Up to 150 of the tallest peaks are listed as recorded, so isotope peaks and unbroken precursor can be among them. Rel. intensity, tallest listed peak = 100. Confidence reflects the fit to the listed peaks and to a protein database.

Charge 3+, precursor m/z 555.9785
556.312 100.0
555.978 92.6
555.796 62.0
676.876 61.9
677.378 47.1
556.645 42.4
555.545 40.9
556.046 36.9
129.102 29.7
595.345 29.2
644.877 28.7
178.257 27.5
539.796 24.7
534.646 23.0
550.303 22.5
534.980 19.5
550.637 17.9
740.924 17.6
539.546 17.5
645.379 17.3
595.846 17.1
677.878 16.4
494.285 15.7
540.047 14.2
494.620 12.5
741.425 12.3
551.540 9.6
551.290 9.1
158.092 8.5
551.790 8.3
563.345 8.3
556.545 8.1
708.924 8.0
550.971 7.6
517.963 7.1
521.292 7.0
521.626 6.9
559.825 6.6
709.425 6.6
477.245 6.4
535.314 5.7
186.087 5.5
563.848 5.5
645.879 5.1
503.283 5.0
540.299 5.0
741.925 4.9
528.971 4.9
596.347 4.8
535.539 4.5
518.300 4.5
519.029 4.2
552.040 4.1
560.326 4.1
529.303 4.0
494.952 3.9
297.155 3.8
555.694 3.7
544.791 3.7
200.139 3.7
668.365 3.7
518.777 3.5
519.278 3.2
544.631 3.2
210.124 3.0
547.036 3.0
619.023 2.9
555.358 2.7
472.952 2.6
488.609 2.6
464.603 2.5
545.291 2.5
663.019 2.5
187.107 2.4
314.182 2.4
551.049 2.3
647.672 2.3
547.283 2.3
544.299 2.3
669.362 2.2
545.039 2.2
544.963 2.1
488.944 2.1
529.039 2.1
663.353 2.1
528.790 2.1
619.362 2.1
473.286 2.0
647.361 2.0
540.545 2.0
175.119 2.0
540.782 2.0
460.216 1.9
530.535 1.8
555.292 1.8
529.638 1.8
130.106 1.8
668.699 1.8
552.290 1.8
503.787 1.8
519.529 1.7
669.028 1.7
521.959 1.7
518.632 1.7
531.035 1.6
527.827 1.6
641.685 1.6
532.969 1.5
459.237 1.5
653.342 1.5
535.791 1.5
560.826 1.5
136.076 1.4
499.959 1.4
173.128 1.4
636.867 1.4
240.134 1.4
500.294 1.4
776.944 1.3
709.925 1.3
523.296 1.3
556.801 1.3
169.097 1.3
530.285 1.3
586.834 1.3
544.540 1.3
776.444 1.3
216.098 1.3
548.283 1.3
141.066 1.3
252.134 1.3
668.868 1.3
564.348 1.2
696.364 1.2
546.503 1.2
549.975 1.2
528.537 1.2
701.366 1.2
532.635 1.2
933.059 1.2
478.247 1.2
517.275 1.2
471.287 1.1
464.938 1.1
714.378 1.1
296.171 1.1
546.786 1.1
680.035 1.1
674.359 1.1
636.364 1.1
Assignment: NAKYAISM(ox)ARKIGAR (99%)
PTMs: oxidation on M8 | Formula: C71H124N24O20S | Theoretical neutral mass: 1664.9144 Da | Precursor error: -0.5 ppm | Explained intensity: 61% | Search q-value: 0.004 | Protein's organism: Homo sapiens | Stretches of unproven order: S7-A14
Fragment annotation: 136.076 [imm. Y], 158.092 [a2], 175.119 [y1], 186.087 [b2], 296.171 [b3-H2O], 297.155 [b3-NH3], 314.182 [b3], 459.237 [b4-H2O], 460.216 [b4-NH3], 471.287 [y9-CH4SO++], 477.245 [b4], 478.247 [b4 M+1], 494.285 [y13+++], 494.620 [y13+++ M+1], 494.952 [y13+++ M+2], 503.283 [y9++], 503.787 [y9++ M+1], 517.963 [y14+++], 518.300 [y14+++ M+1], 518.632 [y14+++ M+2], 527.827 [y10-CH4SO++], 534.646 [precursor-CH4SO+++], 534.980 [precursor-CH4SO+++ M+1], 535.314 [precursor-CH4SO+++ M+2], 549.975 [precursor-H2O+++], 550.303 [precursor-NH3+++], 550.637 [precursor-NH3+++ M+1], 550.971 [precursor-NH3+++ M+2], 555.978 [precursor+++], 556.312 [precursor+++ M+1], 556.645 [precursor+++ M+2], 559.825 [y10++], 560.326 [y10++ M+1], 560.826 [y10++ M+2], 563.345 [y11-CH4SO++], 563.848 [y11-CH4SO++ M+1], 564.348 [y11-CH4SO++ M+2], 586.834 [y11-NH3++], 595.345 [y11++], 595.846 [y11++ M+1], 596.347 [y11++ M+2], 644.877 [y12-CH4SO++], 645.379 [y12-CH4SO++ M+1], 645.879 [y12-CH4SO++ M+2], 668.365 [y12-NH3++], 668.868 [y12-NH3++ M+1], 676.876 [y12++], 677.378 [y12++ M+1], 677.878 [y12++ M+2], 708.924 [y13-CH4SO++], 709.425 [y13-CH4SO++ M+1], 709.925 [y13-CH4SO++ M+2], 740.924 [y13++], 741.425 [y13++ M+1], 741.925 [y13++ M+2], 776.444 [y14++], 776.944 [y14++ M+1]

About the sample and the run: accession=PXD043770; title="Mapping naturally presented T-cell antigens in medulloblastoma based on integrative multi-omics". Material from Homo sapiens was analysed. No digest: the peptides were measured without adding a protease. Spectra were acquired by HCD fragmentation; the instrument was Orbitrap Fusion Lumos.